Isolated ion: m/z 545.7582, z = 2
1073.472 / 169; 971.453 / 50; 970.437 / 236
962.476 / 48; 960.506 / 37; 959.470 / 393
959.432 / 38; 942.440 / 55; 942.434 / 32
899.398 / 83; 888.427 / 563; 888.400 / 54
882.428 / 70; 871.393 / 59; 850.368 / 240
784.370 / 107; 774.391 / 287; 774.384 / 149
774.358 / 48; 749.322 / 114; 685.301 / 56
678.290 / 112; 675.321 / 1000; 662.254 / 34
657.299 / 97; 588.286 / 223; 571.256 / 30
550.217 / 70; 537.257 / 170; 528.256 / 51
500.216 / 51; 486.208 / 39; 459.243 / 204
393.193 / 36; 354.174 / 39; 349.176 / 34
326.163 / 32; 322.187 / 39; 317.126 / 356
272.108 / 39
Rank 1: MANVSEHFR (very high)
Calculated mass: 1089.5026 Da | Matched intensity: 60% | Backbone bonds with an ion: 7 of 8 | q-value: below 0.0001 | Source protein: Aspartate--tRNA(Asp/Asn) ligase (aspS, Q9A734) | Position in protein: 316-324 | Protein's organism: Caulobacter vibrioides | Measured neutral mass: 1089.502 Da | Order not fixed by the main ion series: F8-R9
Identified fragments:
1073.472 / 169 ?; 971.453 / 50 ?; 970.437 / 236 ?
962.476 / 48 ?; 960.506 / 37 ?; 959.470 / 393 y8
959.432 / 38 ?; 942.440 / 55 y8-NH3; 942.434 / 32 ?
899.398 / 83 ?; 888.427 / 563 y7; 888.400 / 54 ?
882.428 / 70 ?; 871.393 / 59 y7-NH3; 850.368 / 240 ?
784.370 / 107 ?; 774.391 / 287 y6; 774.384 / 149 ?
774.358 / 48 ?; 749.322 / 114 ?; 685.301 / 56 ?
678.290 / 112 ?; 675.321 / 1000 y5; 662.254 / 34 ?
657.299 / 97 y5-H2O; 588.286 / 223 y4; 571.256 / 30 y4-NH3
550.217 / 70 ?; 537.257 / 170 ?; 528.256 / 51 ?
500.216 / 51 ?; 486.208 / 39 b5-NH3; 459.243 / 204 y3
393.193 / 36 ?; 354.174 / 39 ?; 349.176 / 34 ?
326.163 / 32 ?; 322.187 / 39 y2; 317.126 / 356 b3
272.108 / 39 ?

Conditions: Sample origin: Caulobacter vibrioides NA1000. Experimental condition: strain: NA1000; medium: PYE. Protease: trypsin. What were the spectra measured on? timsTOF Pro.